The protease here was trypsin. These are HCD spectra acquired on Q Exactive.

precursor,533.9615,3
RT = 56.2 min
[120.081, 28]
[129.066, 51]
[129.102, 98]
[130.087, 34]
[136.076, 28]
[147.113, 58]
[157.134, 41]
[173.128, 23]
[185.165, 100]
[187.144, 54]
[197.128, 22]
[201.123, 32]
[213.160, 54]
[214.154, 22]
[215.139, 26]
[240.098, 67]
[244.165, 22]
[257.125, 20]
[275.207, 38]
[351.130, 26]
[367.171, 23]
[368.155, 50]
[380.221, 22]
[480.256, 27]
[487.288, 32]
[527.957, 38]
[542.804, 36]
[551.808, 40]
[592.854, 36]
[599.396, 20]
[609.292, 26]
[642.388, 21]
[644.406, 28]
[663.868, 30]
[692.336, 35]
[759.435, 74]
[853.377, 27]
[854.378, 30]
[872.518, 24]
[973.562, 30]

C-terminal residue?
Lysine, K.

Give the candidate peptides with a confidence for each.
QQQIETLDQQLKK
ID confidence: very high
Also possible: none in contention

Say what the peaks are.
129.10 is y1-H2O; 130.09 is y1-NH3; 147.11 is y1; 187.14 is internal TL-CO; 197.13 is internal TL-H2O; 215.14 is internal TL; 240.10 is b2-NH3; 257.13 is b2; 275.21 is y2; 367.17 is b3-H2O; 368.16 is b3-NH3; 380.22 is y6++; 480.26 is b4-H2O; 487.29 is y8++; 527.96 is precursor-H2O+++; 542.80 is y9-H2O++; 551.81 is y9++; 609.29 is b5-H2O; 644.41 is y5; 663.87 is y11-NH3++; 759.44 is y6; 872.52 is y7; 973.56 is y8

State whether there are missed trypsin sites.
1 left uncut: after K12.

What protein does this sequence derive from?
Sorting nexin-2 (NEMVEDRAFT_v1g134716, A7SW17), residues 182 to 194.

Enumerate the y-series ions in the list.
y1, y2, y5, y6, y7, y8 and y9.